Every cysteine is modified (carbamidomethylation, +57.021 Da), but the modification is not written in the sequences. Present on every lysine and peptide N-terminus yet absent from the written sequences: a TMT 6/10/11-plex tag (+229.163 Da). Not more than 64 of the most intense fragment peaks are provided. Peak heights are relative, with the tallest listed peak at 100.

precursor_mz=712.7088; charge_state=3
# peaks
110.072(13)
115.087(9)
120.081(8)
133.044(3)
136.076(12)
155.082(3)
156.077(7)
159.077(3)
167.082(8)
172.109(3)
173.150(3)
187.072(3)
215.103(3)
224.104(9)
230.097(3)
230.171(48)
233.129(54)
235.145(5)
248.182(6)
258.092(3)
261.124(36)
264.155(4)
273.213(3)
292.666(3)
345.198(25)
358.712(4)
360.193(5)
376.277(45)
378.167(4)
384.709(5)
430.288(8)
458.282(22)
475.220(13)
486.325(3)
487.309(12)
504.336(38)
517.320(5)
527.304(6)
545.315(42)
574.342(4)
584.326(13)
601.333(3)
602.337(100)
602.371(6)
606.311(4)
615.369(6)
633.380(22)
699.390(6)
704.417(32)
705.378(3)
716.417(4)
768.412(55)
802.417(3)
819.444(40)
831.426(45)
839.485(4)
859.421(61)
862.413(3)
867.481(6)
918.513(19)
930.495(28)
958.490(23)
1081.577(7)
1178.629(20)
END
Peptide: N[+0.9840]LSGPCVPYVDAEQK (confidence 99%)
Calculated monoisotopic mass: 2135.0975 Da
Mass error: +3.3 ppm
Matched intensity: 82%
Cleavages seen: 14 of 14
Measured neutral mass: 2135.105 Da
Residues whose order the peaks leave open: none
Ion assignments: 133.044 imm C(cam) | 136.076 imm Y | 155.082 internal GP | 159.077 internal DA-28 | 187.072 internal DA | 215.103 internal VD | 230.097 internal PC-28 | 230.171 whole tag | 233.129 internal PY-28 | 258.092 internal PC | 261.124 internal PY | 345.198 b(1) | 360.193 internal VPY | 376.277 y(1) | 378.167 internal YVD | 430.288 a(2) | 458.282 b(2) | 475.220 internal PYVD | 486.325 y(2)-18 | 487.309 y(2)-17 | 504.336 y(2) | 517.320 a(3) | 527.304 b(3)-18 | 545.315 b(3) | 574.342 a(4) | 584.326 b(4)-18 | 602.337 b(4) | 615.369 y(3)-18 | 633.380 y(3) | 699.390 b(5) | 704.417 y(4) | 802.417 y(5)-17 | 819.444 y(5) | 831.426 a(6) | 859.421 b(6) | 918.513 y(6) | 930.495 a(7) | 958.490 b(7) | 1081.577 y(7) | 1178.629 y(8)

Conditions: The sample was sourced from Mus musculus. Sample details: strain: C57BL/6J; material: pancreatic islets.